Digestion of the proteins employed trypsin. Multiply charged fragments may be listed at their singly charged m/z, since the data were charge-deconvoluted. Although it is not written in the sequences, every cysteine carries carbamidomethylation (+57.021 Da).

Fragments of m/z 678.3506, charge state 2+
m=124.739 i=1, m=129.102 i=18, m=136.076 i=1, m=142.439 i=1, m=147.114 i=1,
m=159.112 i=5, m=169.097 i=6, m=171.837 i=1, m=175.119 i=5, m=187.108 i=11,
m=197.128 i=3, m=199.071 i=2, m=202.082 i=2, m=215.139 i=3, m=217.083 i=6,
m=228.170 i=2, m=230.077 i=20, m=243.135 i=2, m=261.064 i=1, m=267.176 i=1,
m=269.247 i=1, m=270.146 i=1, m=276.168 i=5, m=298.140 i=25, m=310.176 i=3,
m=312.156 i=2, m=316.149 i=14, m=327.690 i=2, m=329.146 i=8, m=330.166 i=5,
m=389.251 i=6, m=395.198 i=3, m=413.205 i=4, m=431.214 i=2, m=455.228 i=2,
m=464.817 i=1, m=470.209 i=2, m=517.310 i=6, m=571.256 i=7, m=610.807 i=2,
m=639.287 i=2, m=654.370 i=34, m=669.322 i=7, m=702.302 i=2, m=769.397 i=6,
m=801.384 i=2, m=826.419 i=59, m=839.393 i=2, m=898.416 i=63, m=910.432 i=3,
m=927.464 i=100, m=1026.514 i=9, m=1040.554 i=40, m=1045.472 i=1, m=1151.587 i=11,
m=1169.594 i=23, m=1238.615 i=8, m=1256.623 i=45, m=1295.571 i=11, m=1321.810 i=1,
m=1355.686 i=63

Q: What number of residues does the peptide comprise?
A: Peptide length = 12 residues.

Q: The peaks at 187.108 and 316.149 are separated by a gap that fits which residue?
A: Spacing 129.041 -> glutamate (E), residue mass 129.043.

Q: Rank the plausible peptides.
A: VSELTGDHQLTR
Assignment confidence: 99%

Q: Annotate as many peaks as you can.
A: 159.112 a2; 169.097 b2-H2O; 175.119 y1; 187.108 b2; 197.128 int LT-H2O; 199.071 int SE-H2O; 215.139 int LT; 217.083 int SE; 243.135 int EL; 276.168 y2; 298.140 b3-H2O; 312.156 int SEL-H2O; 316.149 b3; 330.166 int SEL; 389.251 y3; 431.214 int SELT; 455.228 y8-H2O^2; 517.310 y4; 654.370 y5; 769.397 y6; 826.419 y7; 839.393 b8; 910.432 y8-NH3; 927.464 y8; 1040.554 y9; 1151.587 y10-H2O; 1169.594 y10; 1238.615 y11-H2O; 1256.623 y11; 1355.686 p

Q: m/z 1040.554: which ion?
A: The peak at m/z 1040.554 belongs to y9, i.e. the last 9 residues (LTGDHQLTR), charge 1+.

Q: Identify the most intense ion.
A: At m/z 927.464 the ion is y8, which denotes the last 8 residues (TGDHQLTR), charge 1+.

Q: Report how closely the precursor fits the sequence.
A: Theoretical m/z = 678.3493, thus error = +1.9 ppm.

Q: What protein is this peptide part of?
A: U5 small nuclear ribonucleoprotein 200 kDa helicase (LOC118278594, A0A9R0F426, Spodoptera frugiperda), residues 571 to 582 (other genes whose proteins hold it: 3).